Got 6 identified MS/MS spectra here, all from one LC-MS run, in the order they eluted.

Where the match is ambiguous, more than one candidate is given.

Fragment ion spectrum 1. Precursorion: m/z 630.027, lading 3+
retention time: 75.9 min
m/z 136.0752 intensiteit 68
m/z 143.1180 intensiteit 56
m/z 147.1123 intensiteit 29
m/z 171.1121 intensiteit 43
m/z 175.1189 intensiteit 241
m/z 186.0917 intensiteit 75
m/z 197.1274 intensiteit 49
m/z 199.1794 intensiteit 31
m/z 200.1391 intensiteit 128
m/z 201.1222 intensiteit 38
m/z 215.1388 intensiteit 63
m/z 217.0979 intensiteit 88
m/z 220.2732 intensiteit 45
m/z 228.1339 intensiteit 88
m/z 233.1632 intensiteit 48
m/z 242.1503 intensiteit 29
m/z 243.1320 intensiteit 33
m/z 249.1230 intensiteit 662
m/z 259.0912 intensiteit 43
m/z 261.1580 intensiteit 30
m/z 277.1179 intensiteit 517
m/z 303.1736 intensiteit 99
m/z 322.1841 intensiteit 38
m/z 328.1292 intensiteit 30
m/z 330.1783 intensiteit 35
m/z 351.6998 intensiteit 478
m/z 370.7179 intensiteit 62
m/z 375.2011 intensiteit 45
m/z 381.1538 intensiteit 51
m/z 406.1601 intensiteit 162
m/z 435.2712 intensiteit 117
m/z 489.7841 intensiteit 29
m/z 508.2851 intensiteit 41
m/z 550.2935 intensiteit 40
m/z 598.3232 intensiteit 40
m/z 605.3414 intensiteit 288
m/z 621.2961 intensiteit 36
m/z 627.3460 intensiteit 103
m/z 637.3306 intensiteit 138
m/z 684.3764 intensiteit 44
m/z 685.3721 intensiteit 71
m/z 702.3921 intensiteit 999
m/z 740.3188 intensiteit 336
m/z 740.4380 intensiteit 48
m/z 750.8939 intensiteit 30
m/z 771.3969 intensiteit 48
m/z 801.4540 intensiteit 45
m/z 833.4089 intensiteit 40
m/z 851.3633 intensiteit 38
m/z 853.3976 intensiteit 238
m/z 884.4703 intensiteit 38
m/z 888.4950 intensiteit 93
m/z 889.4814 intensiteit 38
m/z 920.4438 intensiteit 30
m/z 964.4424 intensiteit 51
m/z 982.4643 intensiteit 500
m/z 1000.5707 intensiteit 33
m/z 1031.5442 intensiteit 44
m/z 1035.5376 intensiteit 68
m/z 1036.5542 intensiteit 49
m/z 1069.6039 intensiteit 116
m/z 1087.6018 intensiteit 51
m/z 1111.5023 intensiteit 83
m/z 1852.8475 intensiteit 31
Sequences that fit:
- KELQQLLFSVPPGYLR | 99%
Calculated mass: 1887.0618 Da; Bond coverage: 8 of 15; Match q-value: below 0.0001; Order taken from the database: K1-Q5, L7-F8, G13-L15
Marked peaks: 702.3921 -> y6, 351.6998 -> y6^2, 605.3414 -> y5, 175.1189 -> y1, 1069.6039 -> b9-H2O, 627.3460 -> b5, 303.1736 -> y5^2, 888.4950 -> y8, 685.3721 -> y6-NH3, 136.0752 -> immonium Y, 370.7179 -> b6^2, 1087.6018 -> b9, 740.4380 -> b6, 801.4540 -> y7, 508.2851 -> y4, 1000.5707 -> b8
Probable co-eluting peptide: FEELCSDLFR (2+), giving 277.1179 -> b2, 322.1841 -> y2, 406.1601 -> b3, 435.2712 -> y3, 550.2935 -> y4, 637.3306 -> y5, 982.4643 -> y8, 1111.5023 -> y9

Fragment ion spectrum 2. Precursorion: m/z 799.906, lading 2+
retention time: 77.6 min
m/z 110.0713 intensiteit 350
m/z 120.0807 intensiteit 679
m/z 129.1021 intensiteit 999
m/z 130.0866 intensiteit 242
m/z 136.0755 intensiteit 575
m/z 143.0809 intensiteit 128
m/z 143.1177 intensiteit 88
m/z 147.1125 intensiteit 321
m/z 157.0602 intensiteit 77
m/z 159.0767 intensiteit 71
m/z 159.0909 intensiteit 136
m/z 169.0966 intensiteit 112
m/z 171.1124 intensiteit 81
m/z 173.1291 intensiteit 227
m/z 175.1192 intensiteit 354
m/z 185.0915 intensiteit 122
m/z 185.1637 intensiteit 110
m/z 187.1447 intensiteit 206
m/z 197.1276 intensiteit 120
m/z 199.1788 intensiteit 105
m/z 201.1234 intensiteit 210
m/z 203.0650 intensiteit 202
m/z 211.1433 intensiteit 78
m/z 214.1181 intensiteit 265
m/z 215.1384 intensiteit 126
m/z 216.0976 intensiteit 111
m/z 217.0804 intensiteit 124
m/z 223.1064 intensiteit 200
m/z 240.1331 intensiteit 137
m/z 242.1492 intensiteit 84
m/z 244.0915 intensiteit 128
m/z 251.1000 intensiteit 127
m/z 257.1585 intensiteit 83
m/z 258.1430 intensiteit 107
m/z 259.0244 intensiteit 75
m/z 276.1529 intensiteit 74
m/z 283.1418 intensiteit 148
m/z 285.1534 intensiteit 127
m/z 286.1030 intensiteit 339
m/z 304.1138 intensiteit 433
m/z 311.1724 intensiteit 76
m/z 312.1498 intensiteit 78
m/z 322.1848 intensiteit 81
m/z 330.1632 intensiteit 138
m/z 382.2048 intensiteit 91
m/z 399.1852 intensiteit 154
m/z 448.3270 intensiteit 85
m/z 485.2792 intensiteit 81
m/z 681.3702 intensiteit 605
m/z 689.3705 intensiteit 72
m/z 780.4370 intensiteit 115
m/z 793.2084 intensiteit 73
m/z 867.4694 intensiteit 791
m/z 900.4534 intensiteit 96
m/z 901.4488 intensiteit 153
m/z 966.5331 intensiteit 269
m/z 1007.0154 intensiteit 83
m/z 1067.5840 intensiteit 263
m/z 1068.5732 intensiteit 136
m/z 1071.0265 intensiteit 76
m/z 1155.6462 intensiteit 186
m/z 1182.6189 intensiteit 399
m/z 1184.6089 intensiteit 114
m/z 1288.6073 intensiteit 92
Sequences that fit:
- SDTIDTVSVPYVFR | 99%
Calculated mass: 1597.7988 Da; Bond coverage: 10 of 13; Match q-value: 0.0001; Order taken from the database: S1-D2, P10-V12
Marked peaks: 867.4694 -> y7, 120.0807 -> immonium F, 681.3702 -> y5, 136.0755 -> immonium Y, 304.1138 -> b3, 1182.6189 -> y10, 175.1192 -> y1, 286.1030 -> b3-H2O, 966.5331 -> y8, 1067.5840 -> y9, 173.1291 -> internal-TV-CO, 201.1234 -> internal-TV, 187.1447 -> internal-TI-CO, 203.0650 -> b2, 399.1852 -> b4-H2O, 330.1632 -> internal-DTI, 215.1384 -> internal-TI, 217.0804 -> internal-DT, 197.1276 -> internal-VP, 780.4370 -> y6, 322.1848 -> y2

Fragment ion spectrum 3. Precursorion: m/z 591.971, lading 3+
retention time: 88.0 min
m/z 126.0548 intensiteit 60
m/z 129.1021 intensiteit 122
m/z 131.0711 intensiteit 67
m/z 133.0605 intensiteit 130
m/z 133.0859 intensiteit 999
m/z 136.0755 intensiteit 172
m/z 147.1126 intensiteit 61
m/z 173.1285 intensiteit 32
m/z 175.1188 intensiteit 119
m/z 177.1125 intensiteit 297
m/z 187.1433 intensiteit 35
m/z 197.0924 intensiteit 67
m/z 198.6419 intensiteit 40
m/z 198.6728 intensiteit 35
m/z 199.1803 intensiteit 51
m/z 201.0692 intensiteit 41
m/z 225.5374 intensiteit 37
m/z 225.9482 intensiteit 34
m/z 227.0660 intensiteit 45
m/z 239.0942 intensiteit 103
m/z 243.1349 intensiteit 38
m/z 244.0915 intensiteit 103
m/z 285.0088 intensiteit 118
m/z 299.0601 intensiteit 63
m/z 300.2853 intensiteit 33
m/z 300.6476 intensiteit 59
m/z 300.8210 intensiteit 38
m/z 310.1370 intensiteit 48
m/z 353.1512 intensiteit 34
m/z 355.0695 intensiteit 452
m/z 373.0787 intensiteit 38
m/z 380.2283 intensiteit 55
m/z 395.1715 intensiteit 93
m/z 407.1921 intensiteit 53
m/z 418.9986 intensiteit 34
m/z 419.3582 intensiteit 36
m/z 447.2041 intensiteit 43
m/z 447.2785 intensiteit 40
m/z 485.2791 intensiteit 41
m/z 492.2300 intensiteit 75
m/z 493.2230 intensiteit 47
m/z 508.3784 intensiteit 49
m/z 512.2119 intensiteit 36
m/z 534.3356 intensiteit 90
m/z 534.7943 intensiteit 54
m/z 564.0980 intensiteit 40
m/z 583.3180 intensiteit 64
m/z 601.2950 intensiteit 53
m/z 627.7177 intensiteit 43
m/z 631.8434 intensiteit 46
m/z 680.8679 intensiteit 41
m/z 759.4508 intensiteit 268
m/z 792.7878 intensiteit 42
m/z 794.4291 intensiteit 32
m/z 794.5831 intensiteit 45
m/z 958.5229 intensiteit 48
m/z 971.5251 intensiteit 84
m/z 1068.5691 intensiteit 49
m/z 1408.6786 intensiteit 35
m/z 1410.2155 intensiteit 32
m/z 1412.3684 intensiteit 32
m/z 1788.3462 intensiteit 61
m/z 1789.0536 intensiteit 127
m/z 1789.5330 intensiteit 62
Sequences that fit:
- [Acetyl]-TAPCPPPPPDPQFVLR | 90%
Calculated mass: 1772.8920 Da; Bond coverage: 7 of 15; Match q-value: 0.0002; Order taken from the database: T1-P5, P9-D10, P11-Q12, F13-L15
Marked peaks: 759.4508 -> y6, 175.1188 -> y1, 534.3356 -> y4, 971.5251 -> y8, 197.0924 -> b2-H2O, 583.3180 -> y10^2, 380.2283 -> y6^2, 534.7943 -> y9^2, 1068.5691 -> y9, 631.8434 -> y11^2, 512.2119 -> b5

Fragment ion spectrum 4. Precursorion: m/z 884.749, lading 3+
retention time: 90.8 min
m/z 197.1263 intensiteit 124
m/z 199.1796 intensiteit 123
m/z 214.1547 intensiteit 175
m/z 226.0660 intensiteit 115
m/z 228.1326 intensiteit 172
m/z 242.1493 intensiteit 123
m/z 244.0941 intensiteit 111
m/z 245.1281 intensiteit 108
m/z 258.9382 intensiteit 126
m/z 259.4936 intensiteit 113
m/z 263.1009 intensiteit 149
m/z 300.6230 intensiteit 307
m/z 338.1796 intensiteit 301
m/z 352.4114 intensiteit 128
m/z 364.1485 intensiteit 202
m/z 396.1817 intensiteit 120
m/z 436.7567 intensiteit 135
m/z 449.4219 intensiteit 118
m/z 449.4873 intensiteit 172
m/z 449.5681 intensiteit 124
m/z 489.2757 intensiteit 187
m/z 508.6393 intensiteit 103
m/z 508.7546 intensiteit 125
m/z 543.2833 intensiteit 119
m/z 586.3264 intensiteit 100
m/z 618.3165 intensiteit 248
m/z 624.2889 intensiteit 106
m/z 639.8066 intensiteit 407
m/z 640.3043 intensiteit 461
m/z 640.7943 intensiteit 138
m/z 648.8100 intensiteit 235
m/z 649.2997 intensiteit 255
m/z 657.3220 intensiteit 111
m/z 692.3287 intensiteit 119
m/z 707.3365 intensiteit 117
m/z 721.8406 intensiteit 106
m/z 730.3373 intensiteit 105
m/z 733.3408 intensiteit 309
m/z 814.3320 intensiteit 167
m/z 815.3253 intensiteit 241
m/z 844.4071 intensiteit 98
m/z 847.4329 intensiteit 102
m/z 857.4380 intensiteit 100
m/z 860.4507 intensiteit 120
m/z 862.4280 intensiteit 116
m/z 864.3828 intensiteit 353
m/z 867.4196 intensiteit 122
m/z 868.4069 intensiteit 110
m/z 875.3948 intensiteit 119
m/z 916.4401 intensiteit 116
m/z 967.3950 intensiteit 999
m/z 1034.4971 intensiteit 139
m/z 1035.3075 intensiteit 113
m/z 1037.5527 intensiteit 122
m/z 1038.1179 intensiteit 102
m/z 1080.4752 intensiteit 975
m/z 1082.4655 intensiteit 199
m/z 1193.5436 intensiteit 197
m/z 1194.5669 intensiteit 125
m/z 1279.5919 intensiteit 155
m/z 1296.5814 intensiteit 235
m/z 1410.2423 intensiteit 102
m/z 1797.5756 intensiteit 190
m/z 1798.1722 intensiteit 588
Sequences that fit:
- QITKEDFATFDYILCMDESNLR | 99%
Calculated mass: 2651.2247 Da; Bond coverage: 11 of 21; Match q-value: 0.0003; Order taken from the database: Q1-I2, T3-F7, A8-T9, F10-D11, S19-R22
Marked peaks: 967.3950 -> y8, 1080.4752 -> y9, 640.3043 -> b11-NH3^2, 639.8066 -> b11-H2O^2, 864.3828 -> y7, 733.3408 -> y6, 618.3165 -> y5, 648.8100 -> b11^2, 1296.5814 -> b11, 364.1485 -> internal-TFD, 1082.4655 -> b18^2, 1193.5436 -> y10, 489.2757 -> y4, 214.1547 -> a2, 228.1326 -> internal-NL, 1279.5919 -> b11-NH3, 263.1009 -> internal-DF, 1034.4971 -> b9, 508.7546 -> b9-H2O^2, 242.1493 -> b2, 916.4401 -> b8-NH3, 862.4280 -> b7, 730.3373 -> b12^2, 844.4071 -> b7-H2O

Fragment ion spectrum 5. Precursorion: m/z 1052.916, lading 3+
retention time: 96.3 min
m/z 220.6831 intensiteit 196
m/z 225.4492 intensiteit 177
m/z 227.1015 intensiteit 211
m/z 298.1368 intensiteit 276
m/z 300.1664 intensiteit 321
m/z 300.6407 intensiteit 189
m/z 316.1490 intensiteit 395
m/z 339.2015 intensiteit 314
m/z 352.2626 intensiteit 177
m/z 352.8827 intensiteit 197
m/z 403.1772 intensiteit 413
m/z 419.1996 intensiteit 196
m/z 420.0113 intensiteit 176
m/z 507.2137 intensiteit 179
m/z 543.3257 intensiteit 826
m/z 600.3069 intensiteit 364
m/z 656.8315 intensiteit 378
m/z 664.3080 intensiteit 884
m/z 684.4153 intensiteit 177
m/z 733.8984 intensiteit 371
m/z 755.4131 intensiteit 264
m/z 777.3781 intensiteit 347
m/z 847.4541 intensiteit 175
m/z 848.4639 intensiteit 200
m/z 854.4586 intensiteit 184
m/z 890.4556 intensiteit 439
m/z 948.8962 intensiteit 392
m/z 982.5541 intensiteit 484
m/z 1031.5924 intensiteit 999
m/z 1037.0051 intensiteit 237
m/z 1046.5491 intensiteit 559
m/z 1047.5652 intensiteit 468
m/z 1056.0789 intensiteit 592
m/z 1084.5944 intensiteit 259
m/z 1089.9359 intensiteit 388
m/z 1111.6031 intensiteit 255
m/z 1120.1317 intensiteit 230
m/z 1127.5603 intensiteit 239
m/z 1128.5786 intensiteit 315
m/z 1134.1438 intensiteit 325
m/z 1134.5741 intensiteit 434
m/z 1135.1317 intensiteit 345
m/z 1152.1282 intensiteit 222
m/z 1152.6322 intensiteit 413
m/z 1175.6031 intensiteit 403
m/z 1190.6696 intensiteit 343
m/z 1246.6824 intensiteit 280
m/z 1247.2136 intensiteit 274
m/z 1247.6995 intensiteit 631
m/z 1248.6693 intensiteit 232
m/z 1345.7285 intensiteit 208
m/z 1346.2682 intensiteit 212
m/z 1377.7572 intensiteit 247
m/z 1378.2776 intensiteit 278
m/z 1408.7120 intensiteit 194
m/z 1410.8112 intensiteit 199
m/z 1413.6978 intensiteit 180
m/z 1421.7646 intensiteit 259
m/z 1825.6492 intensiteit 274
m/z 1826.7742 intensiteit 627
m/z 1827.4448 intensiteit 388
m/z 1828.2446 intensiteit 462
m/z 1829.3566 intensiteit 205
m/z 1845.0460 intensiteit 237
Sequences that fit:
- [Acetyl]-SSVSPIQIPSRLPLLLTHEGVLLPGSTM[Oxidation]R | 90%
Calculated mass: 3155.7377 Da; Bond coverage: 11 of 28; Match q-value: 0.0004; Order taken from the database: S1-V3, P5-I8, P9-L16, P24-R29
Marked peaks: 664.3080 -> y6, 1056.0789 -> b19^2, 1046.5491 -> y10, 982.5541 -> b18-H2O^2, 1047.5652 -> b19-NH3^2, 890.4556 -> y8, 403.1772 -> b4, 1152.6322 -> y21^2 isotope, 1175.6031 -> y11, 316.1490 -> b3, 656.8315 -> y12^2, 600.3069 -> y6-CH4SO, 777.3781 -> y7, 1190.6696 -> b22^2, 1134.1438 -> b21^2, 339.2015 -> internal-PIQ, 298.1368 -> b3-H2O, 1247.2136 -> b23^2, 1084.5944 -> b20^2, 1111.6031 -> y11-CH4SO, 1377.7572 -> y25^2, 1845.0460 -> b17, 1120.1317 -> y21-CH4SO^2, 1152.1282 -> y21^2, 854.4586 -> b8, 1413.6978 -> y13

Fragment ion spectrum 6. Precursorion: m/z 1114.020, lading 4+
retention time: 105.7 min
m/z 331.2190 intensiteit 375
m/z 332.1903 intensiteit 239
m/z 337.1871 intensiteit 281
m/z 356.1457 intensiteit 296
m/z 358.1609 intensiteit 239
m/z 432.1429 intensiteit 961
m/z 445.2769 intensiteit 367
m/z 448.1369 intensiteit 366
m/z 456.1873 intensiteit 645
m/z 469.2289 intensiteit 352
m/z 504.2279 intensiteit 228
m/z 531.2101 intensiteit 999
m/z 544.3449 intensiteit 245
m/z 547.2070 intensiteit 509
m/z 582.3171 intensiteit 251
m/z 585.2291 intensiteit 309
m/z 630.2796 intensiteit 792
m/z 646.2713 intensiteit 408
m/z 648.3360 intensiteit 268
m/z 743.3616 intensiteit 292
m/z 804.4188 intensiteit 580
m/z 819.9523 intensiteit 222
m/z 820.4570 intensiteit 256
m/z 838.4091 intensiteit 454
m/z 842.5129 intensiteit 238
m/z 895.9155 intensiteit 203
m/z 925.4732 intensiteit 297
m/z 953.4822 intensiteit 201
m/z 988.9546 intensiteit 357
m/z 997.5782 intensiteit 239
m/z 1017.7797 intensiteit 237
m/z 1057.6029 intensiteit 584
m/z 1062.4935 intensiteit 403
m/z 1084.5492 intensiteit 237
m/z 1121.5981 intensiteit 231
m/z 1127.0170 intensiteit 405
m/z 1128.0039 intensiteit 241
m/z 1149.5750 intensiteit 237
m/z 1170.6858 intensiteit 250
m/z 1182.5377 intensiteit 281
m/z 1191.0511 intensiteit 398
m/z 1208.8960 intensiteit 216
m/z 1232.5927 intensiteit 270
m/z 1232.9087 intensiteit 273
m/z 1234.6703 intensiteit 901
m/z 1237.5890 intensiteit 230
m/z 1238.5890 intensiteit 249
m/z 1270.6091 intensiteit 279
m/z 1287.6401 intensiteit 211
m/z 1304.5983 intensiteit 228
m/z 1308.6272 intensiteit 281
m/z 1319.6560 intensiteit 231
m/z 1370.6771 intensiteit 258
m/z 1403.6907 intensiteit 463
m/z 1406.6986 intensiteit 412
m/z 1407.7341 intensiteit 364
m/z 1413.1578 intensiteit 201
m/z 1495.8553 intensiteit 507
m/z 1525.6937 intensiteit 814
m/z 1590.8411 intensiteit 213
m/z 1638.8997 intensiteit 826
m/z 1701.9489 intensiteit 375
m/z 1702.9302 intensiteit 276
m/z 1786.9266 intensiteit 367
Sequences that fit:
- [Acetyl]-MEEVVIAGM[Oxidation]SGKLPESENLQEFWDNLIGGVDMVTDDDRR | 85%
Calculated mass: 4452.0560 Da; Bond coverage: 14 of 38; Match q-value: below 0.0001; Order taken from the database: M1-E3, A7-L13, P14-E17, N18-L19, N25-D31, M32-D37
Marked peaks: 531.2101 -> b4, 432.1429 -> b3, 1525.6937 -> y26^2, 630.2796 -> b5, 1403.6907 -> b13, 838.4091 -> y15^2, 1127.0170 -> y19^2, 1062.4935 -> y18^2, 1191.0511 -> y20^2, 331.2190 -> y2, 988.9546 -> y17^2, 743.3616 -> b6, 1182.5377 -> y20-NH3^2, 1238.5890 -> y21-H2O^2, 358.1609 -> internal-EEV, 1237.5890 -> y33^3, 1304.5983 -> y22^2, 504.2279 -> y8^2, 895.9155 -> y16^2

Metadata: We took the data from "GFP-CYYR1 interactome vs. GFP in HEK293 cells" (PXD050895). Organism of origin: Homo sapiens. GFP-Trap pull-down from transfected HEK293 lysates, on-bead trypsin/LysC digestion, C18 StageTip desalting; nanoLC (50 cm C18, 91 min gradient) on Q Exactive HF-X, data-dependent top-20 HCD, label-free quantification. The sample: strain: HEK293; material: cell lysate; extract: GFP-Trap affinity pull-down. The proteins were cleaved with trypsin. MS/MS on Q Exactive HF-X, fragmentation by HCD.